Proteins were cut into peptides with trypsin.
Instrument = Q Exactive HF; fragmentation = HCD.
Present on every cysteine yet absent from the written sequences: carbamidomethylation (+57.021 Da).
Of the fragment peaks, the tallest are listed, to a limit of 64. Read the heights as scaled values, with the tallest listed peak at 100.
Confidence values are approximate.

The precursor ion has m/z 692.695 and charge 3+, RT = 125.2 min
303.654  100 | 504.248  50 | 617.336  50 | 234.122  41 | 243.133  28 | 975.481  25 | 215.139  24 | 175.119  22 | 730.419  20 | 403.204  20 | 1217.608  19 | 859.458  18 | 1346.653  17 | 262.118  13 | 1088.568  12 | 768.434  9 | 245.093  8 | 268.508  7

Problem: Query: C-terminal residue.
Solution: R (arginine).

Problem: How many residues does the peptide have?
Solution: Its length is 17 residues.

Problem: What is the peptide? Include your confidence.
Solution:
#1 NFSLRLDELEELLTNNR: 99%

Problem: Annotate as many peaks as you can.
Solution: 175.119 y1+ | 215.139 int. LT | 234.122 a2+ | 243.133 int. EL | 245.093 b2-NH3+ | 262.118 b2+ | 403.204 y3+ | 504.248 y4+ | 617.336 y5+ | 730.419 y6+ | 859.458 y7+ | 975.481 b8+ | 1088.568 b9+ | 1217.608 b10+ | 1346.653 b11+

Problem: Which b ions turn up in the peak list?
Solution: b2, b8, b9, b10 and b11.

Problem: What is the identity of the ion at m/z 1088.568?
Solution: The peak at m/z 1088.568 belongs to b9+, i.e. the first 9 residues (NFSLRLDEL), charge 1+.

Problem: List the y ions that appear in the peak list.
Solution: y1, y3, y4, y5, y6 and y7.

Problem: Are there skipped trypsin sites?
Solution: 1 found, after R5.